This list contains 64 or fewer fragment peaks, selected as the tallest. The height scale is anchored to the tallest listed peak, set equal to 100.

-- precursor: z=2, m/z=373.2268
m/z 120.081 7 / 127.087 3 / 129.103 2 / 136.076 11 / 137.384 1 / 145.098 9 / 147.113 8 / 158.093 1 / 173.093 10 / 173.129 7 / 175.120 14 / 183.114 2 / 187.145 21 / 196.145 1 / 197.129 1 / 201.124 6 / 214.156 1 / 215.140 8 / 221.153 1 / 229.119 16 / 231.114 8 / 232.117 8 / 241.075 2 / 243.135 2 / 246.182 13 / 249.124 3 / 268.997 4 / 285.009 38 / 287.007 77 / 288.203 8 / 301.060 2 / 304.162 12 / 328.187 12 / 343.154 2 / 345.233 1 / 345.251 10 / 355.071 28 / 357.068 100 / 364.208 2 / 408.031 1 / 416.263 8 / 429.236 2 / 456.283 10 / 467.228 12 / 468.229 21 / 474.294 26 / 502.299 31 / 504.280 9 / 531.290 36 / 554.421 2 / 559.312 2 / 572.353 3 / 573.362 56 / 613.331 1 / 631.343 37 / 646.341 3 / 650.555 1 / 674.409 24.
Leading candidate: ATVEVVK (prob. 99%)
Mods: none; Calculated monoisotopic mass: 744.4382 Da; Mass error: +1.2 ppm; Share of listed intensity explained: 24%; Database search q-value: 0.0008; Precursor neutral mass: 744.439 Da
Fragment assignments: 129.10 is y1-H2O, 145.10 is a2, 147.11 is y1, 173.09 is b2, 246.18 is y2, 328.19 is internal VEV, 345.25 is y3, 429.24 is internal TVEV, 456.28 is y4-H2O, 474.29 is y4, 573.36 is y5, 674.41 is y6

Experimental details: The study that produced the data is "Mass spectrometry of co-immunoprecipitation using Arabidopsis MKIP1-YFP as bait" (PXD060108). Material from Arabidopsis thaliana was analysed. The sample was digested using trypsin. Data were collected on Q Exactive. Note that fragments of known charge are reported as if singly charged.